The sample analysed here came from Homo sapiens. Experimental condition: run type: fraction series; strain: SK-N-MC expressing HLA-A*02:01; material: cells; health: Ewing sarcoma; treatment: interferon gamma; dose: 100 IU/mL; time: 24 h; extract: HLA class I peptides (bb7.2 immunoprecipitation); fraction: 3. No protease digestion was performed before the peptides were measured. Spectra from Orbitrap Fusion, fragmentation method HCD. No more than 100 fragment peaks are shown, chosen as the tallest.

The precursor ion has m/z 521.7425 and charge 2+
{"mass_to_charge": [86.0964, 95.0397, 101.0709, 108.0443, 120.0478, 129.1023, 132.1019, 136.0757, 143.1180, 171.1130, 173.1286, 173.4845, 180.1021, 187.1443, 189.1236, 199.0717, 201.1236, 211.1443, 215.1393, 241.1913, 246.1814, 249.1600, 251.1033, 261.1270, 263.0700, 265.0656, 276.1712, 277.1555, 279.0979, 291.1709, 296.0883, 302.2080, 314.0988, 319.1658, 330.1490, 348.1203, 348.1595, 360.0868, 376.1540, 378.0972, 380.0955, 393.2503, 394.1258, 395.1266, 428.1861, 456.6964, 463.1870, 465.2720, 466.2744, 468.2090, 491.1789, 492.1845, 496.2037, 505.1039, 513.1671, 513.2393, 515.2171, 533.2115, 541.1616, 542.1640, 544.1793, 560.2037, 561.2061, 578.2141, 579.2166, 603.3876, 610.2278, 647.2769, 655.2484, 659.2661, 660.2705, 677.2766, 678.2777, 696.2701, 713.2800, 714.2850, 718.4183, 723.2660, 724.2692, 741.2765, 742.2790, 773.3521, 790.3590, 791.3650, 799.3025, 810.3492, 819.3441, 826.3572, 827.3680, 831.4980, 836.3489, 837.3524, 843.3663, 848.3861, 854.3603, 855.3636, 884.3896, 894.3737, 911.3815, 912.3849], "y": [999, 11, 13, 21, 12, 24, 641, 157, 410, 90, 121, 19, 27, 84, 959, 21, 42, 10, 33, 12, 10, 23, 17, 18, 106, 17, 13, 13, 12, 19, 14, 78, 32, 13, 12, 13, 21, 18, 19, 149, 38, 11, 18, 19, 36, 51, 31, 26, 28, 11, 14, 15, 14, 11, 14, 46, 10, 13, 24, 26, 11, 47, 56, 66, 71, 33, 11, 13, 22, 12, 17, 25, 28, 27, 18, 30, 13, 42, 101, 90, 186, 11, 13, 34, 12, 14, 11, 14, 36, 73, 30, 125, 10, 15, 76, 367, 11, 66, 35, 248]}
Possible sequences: {"SLM(+15.99)DDYLGL": "99%"}
Mods: oxidation on M3
Monoisotopic mass: 1041.4689 Da
Precursor mass error: +1.5 ppm
Matched intensity: 58%
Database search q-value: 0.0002
From protein: DNA-directed RNA polymerase II subunit RPB7 (POLR2G, P62487)
Taxon: Homo sapiens
Order taken from the database: S1-L2
Assignments: 86.10 Imm-L/I; 132.10 y1; 136.08 Imm-Y; 171.11 y2-H2O; 173.13 a2; 189.12 y2; 201.12 b2; 249.16 YL-CO internal; 251.10 DY-CO internal; 261.13 LM(+15.99) internal; 263.07 M(+15.99)D internal; 277.16 YL internal; 279.10 DY internal; 302.21 y3; 330.15 b3-H2O; 348.16 b3; 376.15 LM(+15.99)D internal; 378.10 M(+15.99)DD internal; 394.13 DDY internal; 463.19 b4; 465.27 y4; 491.18 LM(+15.99)DD internal; 541.16 M(+15.99)DDY internal; 560.20 b5-H2O; 578.21 b5; 677.28 b6-CH4SO; 713.28 a6; 723.27 b6-H2O; 741.28 b6; 790.36 b7-CH4SO; 836.35 b7-H2O; 854.36 b7; 911.38 b8